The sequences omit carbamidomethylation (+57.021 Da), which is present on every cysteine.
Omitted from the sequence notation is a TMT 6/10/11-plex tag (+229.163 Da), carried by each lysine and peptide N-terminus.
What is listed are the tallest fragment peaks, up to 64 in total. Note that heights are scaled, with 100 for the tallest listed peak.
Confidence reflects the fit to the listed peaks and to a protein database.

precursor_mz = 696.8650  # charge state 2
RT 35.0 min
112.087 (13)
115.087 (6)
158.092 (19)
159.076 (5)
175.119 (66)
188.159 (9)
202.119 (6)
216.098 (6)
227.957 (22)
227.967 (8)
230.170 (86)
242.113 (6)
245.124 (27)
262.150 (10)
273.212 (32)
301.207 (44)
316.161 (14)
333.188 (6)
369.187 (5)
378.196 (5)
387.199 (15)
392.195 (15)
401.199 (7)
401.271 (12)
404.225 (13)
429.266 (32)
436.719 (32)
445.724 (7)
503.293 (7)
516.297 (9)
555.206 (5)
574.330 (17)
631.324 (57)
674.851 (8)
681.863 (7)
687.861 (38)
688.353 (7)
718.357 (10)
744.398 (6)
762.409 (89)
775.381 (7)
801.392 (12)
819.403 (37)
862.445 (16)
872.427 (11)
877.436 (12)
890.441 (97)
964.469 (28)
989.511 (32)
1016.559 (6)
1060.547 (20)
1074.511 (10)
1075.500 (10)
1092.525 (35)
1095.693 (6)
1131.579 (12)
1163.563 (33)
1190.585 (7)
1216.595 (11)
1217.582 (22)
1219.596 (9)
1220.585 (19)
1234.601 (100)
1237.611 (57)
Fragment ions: y1 +R at 175.119 | y2 +S at 262.150 | y3 +A at 333.188 | y4 +A at 404.225 | y5 +V at 503.293 | y6 +A at 574.330 | y8 +ST at 762.409 | y9 +D at 877.436 | y10 +S at 964.469 | y11 +Q at 1092.525 | b1 +A at 301.207 | b2 +Q at 429.266 | b3 +S at 516.297 | b4 +D at 631.324 | b5 +S at 718.357 | b6 +T at 819.403 | b7 +A at 890.441 | b8 +V at 989.511 | b9 +A at 1060.547 | b10 +A at 1131.579 | y1-NH3 at 158.092 | y2-NH3 at 245.124 | y3-NH3 at 316.161 | y4-NH3 at 387.199 | y8-H2O at 744.398 | y11-H2O at 1074.511 | y11-NH3 at 1075.500 | b6-H2O at 801.392 | b7-H2O at 872.427 | a1 at 273.212 | a2 at 401.271 | a7 at 862.445 | precursor-H2O++ at 687.861 | precursor-NH3++ at 688.353 | internal AS at 159.076 | internal QS at 216.098 | immonium R-NH3 at 112.087 | tag ion at 230.170
Top hit: AQSDSTAVAASR (confidence 0.99)
Modifications: only the fixed ones
Mass error: -3.8 ppm
Backbone bonds with an ion: 11 of 11
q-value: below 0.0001
Order not shown by the fragments: none

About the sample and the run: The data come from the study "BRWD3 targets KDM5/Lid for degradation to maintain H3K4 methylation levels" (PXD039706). The analysed material came from Drosophila melanogaster. Conditions of this sample: material: embryos; time: 18-24 h after egg laying; extract: anti-HA immunoprecipitation; mixed conditions: BRWD3-HA IP and Oregon-R control IP, 3 replicates each. Digestion of the proteins employed trypsin. Fragmentation was carried out by HCD, with Orbitrap Fusion as the instrument.